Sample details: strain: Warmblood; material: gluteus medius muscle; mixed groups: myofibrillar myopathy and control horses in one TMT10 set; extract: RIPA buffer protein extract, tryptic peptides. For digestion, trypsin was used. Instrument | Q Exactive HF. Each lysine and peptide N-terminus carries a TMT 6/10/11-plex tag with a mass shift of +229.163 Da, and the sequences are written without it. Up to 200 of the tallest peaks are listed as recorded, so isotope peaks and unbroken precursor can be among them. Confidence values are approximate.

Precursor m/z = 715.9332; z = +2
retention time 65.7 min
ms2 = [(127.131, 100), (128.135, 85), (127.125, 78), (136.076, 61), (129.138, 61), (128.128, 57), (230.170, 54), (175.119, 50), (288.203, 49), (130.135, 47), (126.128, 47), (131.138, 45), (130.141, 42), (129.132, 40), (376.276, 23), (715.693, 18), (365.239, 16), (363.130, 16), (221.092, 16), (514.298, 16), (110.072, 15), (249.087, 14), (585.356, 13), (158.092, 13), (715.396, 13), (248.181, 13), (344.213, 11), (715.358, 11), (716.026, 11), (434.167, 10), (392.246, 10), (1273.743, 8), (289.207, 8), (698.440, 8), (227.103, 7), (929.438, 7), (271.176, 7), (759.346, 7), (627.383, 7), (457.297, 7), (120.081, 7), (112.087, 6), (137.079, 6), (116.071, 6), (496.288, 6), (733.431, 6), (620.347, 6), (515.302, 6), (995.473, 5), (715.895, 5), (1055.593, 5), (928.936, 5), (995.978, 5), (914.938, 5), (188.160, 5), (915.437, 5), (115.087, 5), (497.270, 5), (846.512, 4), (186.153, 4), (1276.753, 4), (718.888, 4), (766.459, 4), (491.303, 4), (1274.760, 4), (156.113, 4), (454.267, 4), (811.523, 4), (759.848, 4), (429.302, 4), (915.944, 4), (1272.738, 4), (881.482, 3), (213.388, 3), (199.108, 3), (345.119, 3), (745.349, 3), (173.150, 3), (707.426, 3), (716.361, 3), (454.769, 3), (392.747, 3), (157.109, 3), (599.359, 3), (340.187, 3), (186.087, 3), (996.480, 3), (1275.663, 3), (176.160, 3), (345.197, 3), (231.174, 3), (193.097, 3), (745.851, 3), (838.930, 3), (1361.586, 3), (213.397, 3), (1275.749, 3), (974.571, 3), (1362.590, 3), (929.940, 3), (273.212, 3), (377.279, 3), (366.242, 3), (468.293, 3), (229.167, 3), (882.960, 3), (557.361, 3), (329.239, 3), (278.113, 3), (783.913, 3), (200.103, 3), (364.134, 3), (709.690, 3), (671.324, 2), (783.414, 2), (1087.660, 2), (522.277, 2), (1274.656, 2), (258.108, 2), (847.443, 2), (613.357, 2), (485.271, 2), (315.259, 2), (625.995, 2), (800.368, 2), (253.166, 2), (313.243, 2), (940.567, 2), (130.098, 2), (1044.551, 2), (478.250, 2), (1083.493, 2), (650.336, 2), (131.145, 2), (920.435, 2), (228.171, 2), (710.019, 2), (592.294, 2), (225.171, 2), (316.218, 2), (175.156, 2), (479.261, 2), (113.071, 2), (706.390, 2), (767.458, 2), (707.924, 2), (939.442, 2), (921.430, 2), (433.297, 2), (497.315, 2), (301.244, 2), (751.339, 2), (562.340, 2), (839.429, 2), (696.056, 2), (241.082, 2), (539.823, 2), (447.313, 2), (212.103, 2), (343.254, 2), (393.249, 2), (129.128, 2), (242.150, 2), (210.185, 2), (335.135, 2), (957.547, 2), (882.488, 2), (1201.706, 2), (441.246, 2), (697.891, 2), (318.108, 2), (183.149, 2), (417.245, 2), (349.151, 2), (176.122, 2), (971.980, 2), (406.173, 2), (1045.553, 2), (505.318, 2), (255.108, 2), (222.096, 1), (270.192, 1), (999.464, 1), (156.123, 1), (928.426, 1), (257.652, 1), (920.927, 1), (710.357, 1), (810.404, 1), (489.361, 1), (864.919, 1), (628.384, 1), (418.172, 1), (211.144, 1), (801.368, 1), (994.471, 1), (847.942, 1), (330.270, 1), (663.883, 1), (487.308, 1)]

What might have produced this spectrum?
NLQLLEDK (0.99)

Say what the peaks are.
{"126.13": "reporter", "127.13": "reporter", "127.13": "reporter", "128.13": "reporter", "128.14": "reporter", "129.13": "reporter", "129.13": "reporter", "129.14": "reporter", "130.14": "reporter", "130.14": "reporter", "131.14": "reporter", "131.15": "reporter", "230.17": "whole tag", "231.17": "whole tag iso1", "316.22": "a1", "344.21": "b1", "376.28": "y1", "377.28": "y1 iso1", "429.30": "a2", "457.30": "b2", "491.30": "y2", "557.36": "a3", "585.36": "b3", "620.35": "y3", "698.44": "b4", "707.43": "p-NH3++", "707.92": "p-NH3++ iso1", "733.43": "y4", "811.52": "b5", "846.51": "y5", "940.57": "b6", "957.55": "y6-NH3", "974.57": "y6", "1055.59": "b7", "1087.66": "y7"}

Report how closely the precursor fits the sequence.
Theoretical m/z = 715.9346, thus error = -1.9 ppm.